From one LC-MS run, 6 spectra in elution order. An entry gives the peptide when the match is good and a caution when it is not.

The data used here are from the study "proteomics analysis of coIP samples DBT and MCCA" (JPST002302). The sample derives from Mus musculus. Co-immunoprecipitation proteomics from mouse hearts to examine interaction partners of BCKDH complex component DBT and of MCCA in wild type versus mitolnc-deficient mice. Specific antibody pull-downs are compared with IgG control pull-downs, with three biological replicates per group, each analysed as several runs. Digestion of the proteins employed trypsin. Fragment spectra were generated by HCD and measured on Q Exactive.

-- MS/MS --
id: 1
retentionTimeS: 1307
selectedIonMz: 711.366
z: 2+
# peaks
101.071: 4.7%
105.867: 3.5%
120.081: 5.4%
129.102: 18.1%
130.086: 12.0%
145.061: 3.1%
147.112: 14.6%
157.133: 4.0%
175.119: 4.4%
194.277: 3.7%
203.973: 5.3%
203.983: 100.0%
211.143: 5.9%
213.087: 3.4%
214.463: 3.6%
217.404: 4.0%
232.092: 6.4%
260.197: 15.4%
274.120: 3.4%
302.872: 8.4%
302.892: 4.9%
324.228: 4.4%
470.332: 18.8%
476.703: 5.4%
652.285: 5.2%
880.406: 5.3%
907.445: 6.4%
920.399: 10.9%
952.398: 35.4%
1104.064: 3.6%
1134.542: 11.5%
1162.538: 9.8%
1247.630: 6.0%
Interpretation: SGSLAVDNADPILK, carrying a sodium ion in place of a proton (+21.982 Da) at an undetermined site (confidence 90%)
Assigned peaks: 129.102 (y(1)-H2O), 130.086 (y(1)-NH3), 145.061 (b(2)), 147.112 (y(1)), 232.092 (b(3)), 260.197 (y(2)), 324.228 (internal-PIL), 470.332 (y(4)), 652.285 (b(7)), 907.445 (y(8)), 952.398 (b(10)), 1134.542 (a(12)), 1162.538 (b(12))

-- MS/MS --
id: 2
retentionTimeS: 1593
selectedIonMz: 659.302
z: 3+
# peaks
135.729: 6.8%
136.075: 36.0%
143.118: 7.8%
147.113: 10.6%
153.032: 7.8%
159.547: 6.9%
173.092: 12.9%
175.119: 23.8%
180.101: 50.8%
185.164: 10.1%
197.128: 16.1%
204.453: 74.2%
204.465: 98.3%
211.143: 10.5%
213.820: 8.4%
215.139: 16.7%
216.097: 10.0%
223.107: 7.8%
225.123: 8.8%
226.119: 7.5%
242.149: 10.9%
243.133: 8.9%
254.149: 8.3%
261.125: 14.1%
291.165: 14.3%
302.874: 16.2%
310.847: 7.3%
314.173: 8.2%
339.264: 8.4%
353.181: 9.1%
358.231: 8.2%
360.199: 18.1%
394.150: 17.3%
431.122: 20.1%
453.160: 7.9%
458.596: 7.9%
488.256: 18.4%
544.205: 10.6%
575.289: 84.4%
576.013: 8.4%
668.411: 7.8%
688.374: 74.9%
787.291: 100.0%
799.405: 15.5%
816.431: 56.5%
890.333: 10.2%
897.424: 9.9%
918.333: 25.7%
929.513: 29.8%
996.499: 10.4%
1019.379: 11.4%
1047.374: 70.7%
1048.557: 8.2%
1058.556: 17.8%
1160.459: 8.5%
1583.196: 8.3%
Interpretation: M(+15.99)E(-18.01)GDLNEMEIQLSQANR (confidence 45%) / M(+15.99)EGD(-18.01)LNEMEIQLSQANR (confidence 35%) / M(+15.99)EGDLNE(-18.01)MEIQLSQANR (confidence 5%)
The doubt is over which residue is modified.
Assigned peaks for the leading candidate: 175.119 (y(1)), 215.139 (internal-EI-CO), 216.097 (internal-SQ), 225.123 (internal-EI-H2O), 242.149 (internal-IQ), 243.133 (internal-EI), 360.199 (y(3)), 431.122 (b(4)), 488.256 (y(4)), 544.205 (b(5)), 575.289 (y(5)), 688.374 (y(6)), 787.291 (b(7)), 799.405 (y(7)-NH3), 816.431 (y(7)), 890.333 (a(8)), 918.333 (b(8)), 929.513 (y(8)), 1019.379 (a(9)), 1047.374 (b(9)), 1058.556 (y(9)), 1160.459 (b(10))

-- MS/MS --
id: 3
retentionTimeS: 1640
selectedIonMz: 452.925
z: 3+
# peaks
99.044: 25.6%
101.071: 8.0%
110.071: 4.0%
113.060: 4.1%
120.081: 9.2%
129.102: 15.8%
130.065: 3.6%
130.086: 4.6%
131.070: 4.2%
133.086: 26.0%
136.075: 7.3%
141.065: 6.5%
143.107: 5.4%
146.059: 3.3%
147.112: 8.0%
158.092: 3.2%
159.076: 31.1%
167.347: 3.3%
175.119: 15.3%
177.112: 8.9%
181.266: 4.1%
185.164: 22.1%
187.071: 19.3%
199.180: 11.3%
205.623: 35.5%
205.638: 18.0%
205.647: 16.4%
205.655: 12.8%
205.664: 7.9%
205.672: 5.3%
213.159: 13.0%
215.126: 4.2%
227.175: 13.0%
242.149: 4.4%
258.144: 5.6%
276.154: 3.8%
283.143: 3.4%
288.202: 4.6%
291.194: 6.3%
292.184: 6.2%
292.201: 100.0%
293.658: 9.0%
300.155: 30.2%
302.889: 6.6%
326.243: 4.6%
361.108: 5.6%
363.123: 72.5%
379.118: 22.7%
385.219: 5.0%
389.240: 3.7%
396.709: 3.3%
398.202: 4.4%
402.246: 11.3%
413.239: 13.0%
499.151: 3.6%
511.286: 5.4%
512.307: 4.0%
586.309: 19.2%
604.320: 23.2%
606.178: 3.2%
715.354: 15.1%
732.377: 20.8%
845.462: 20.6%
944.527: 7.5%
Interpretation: DALLVIQW(+15.99)NIR (confidence 90%)
Assigned peaks: 101.071 (immonium Q), 158.092 (y(1)-NH3), 159.076 (a(2)), 175.119 (y(1)), 187.071 (b(2)), 288.202 (y(2)), 300.155 (b(3)), 326.243 (internal-LLV), 385.219 (y(3)-NH3), 402.246 (y(3)), 413.239 (b(4)), 512.307 (b(5)), 586.309 (y(4)-H2O), 604.320 (y(4)), 715.354 (y(5)-NH3), 732.377 (y(5)), 845.462 (y(6)), 944.527 (y(7))

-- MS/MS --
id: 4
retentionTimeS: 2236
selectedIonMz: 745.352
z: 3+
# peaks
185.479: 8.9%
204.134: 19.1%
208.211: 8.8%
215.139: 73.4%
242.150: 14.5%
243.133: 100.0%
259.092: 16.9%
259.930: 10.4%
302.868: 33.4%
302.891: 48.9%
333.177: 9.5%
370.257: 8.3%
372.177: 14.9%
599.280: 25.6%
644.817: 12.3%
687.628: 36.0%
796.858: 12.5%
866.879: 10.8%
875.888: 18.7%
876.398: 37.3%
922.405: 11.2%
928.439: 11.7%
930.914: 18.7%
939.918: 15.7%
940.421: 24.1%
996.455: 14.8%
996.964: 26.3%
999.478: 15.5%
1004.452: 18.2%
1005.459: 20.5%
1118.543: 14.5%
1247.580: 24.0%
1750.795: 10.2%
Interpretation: LELQSALEEAEASLEHEEGK, carrying a sodium ion in place of a proton (+21.982 Da) at an undetermined site (confidence 40%) / another sequence or form (confidence 60%)
Assigned peaks: 204.134 (y(2)), 215.139 (a(2)), 242.150 (internal-LQ), 243.133 (b(2)), 259.092 (internal-EE), 333.177 (y(3)), 599.280 (y(5)), 796.858 (y(14)(2+)), 866.879 (y(16)-H2O(2+)), 875.888 (y(16)(2+)), 928.439 (y(8)), 930.914 (y(17)-H2O(2+)), 939.918 (y(17)(2+)), 940.421 (y(17)(2+) 13C), 996.455 (y(18)(2+)), 996.964 (y(18)(2+) 13C), 999.478 (y(9)), 1750.795 (y(16))

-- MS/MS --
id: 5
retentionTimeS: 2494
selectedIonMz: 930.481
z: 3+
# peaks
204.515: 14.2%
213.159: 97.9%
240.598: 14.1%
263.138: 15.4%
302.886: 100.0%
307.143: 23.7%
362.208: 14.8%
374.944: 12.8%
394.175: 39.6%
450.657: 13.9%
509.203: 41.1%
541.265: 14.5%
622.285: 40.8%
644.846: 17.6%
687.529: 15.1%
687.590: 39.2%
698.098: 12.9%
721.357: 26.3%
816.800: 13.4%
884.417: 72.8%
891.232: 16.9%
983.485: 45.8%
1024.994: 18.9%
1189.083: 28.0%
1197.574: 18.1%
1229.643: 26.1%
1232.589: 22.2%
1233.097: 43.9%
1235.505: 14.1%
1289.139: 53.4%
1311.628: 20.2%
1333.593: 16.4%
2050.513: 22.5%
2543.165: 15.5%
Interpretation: VILSTNIAETSITINDVVYVIDSC(+57.02)K + a sodium ion in place of a proton (+21.982 Da) (site open) (confidence 90%)
Assigned peaks: 213.159 (b(2)), 263.138 (internal-VY), 307.143 (y(2)), 362.208 (internal-VVY), 394.175 (y(3)), 509.203 (y(4)), 622.285 (y(5)), 721.357 (y(6)), 884.417 (y(7)), 983.485 (y(8)), 1024.994 (y(18)(2+)), 1189.083 (y(21)(2+)), 1197.574 (y(10)), 1232.589 (y(22)(2+)), 1233.097 (y(22)(2+) 13C), 1289.139 (y(23)(2+)), 1311.628 (y(11))

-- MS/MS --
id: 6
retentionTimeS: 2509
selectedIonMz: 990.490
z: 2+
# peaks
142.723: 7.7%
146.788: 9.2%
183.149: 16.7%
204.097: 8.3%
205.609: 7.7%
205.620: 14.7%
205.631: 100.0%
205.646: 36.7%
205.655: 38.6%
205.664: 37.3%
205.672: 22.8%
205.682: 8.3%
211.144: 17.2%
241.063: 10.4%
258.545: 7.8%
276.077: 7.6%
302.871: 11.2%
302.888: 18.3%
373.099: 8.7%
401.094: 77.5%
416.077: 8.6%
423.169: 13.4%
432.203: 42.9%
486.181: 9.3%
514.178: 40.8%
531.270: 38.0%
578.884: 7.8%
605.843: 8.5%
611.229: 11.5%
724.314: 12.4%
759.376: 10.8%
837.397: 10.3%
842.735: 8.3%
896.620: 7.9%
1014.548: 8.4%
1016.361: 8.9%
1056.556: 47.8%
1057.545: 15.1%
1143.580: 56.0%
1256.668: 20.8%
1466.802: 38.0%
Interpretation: C(+39.99)PC(+57.02)LPLLSPSLLDVPC(+57.02)R (confidence 75%) / another sequence or form (confidence 25%)
Assigned peaks: 183.149 (internal-LP-CO), 211.144 (internal-LP), 241.063 (b(2)), 373.099 (a(3)), 401.094 (b(3)), 432.203 (y(3)), 486.181 (a(4)), 514.178 (b(4)), 531.270 (y(4)), 611.229 (b(5)), 724.314 (b(6)), 759.376 (y(6)), 837.397 (b(7)), 1056.556 (y(9)), 1143.580 (y(10)), 1256.668 (y(11)), 1466.802 (y(13))